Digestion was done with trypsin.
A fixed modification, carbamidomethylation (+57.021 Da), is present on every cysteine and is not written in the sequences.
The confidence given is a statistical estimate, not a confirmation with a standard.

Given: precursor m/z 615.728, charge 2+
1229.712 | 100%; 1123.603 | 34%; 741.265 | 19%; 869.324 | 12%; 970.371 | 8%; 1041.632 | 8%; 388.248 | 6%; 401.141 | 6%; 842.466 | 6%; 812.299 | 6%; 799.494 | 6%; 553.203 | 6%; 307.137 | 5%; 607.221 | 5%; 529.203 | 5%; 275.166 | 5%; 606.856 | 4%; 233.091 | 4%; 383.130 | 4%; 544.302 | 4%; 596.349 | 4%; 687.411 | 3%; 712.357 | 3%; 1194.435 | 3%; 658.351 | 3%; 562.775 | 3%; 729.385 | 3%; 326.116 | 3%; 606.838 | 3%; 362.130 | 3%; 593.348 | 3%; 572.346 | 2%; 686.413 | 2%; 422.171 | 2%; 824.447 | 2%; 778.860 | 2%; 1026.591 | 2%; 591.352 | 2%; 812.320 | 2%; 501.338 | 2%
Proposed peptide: EMTGAGMMDCK 0.99
Bonds covered: 7 of 10; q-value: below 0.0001; Residues the ladder does not order: E1-M2, G6-M7, C10-K11
Peaks accounted for:
y2 307.14
y3 422.17
y4 553.20
y6 741.27
y7 812.32
y8 869.32
y9 970.37
y6-H2O++ 362.13
b4-H2O 401.14
b6-H2O 529.20
a2 233.09
precursor-NH3++ 607.22
Probable co-eluting peptide: STNKINAIIAGK/2 at m/z 615.36, with y5 501.34, b5 544.30, y7 686.41, b7 729.39, y8 799.49, b8 842.47, b10 1026.59, y10 1041.63